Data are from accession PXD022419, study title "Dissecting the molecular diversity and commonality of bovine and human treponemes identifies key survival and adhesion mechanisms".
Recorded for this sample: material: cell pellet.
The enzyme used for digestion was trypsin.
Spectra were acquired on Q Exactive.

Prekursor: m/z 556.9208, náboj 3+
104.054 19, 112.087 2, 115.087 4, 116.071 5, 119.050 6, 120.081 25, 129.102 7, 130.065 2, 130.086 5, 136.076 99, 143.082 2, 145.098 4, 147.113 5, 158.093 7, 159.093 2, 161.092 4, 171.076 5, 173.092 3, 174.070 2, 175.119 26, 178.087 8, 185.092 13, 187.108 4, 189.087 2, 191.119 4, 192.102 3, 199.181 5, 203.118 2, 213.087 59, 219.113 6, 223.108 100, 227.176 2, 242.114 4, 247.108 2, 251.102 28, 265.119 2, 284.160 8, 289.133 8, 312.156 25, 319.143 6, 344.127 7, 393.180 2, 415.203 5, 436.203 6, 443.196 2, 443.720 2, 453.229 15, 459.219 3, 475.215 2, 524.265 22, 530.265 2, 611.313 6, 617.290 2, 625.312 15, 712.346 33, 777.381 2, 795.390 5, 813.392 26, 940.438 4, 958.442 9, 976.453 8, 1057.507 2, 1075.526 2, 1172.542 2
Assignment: SYMPDVYTSTAFMR [secure]
PTMs: none | Calculated monoisotopic mass: 1667.7324 Da | Mass error: +4.9 ppm | Bonds covered: 9 of 13 | Source protein: Tyrosine-protein kinase G-rich domain-containing protein (HMPREF9195_00263, A0AA87NMZ6) | Measured neutral mass: 1667.741 Da
Ion assignments:
104.054 19 immonium M, 112.087 2 immonium R-NH3, 115.087 4 ?, 116.071 5 ?, 119.050 6 ?, 120.081 25 immonium F, 129.102 7 ?, 130.065 2 ?, 130.086 5 ?, 136.076 99 immonium Y, 143.082 2 ?, 145.098 4 internal TA-CO, 147.113 5 ?, 158.093 7 y(1)-NH3, 159.093 2 ?, 161.092 4 internal TS-CO, 171.076 5 internal TS-H2O, 173.092 3 internal TA, 174.070 2 ?, 175.119 26 y(1), 178.087 8 ?, 185.092 13 internal PD-CO, 187.108 4 ?, 189.087 2 internal TS, 191.119 4 internal AF-CO, 192.102 3 ?, 199.181 5 ?, 203.118 2 ?, 213.087 59 internal PD, 219.113 6 internal AF, 223.108 100 a(2), 227.176 2 ?, 242.114 4 ?, 247.108 2 internal YT-H2O, 251.102 28 b(2), 265.119 2 internal YT, 284.160 8 ?, 289.133 8 y(2)-NH3, 312.156 25 internal PDV, 319.143 6 ?, 344.127 7 internal MPD, 393.180 2 ?, 415.203 5 ?, 436.203 6 y(3)-NH3, 443.196 2 internal MPDV, 443.720 2 ?, 453.229 15 y(3), 459.219 3 ?, 475.215 2 ?, 524.265 22 y(4), 530.265 2 ?, 611.313 6 ?, 617.290 2 ?, 625.312 15 y(5), 712.346 33 y(6), 777.381 2 ?, 795.390 5 y(7)-H2O, 813.392 26 y(7), 940.438 4 ?, 958.442 9 y(8)-H2O, 976.453 8 y(8), 1057.507 2 y(9)-H2O, 1075.526 2 y(9), 1172.542 2 y(10)-H2O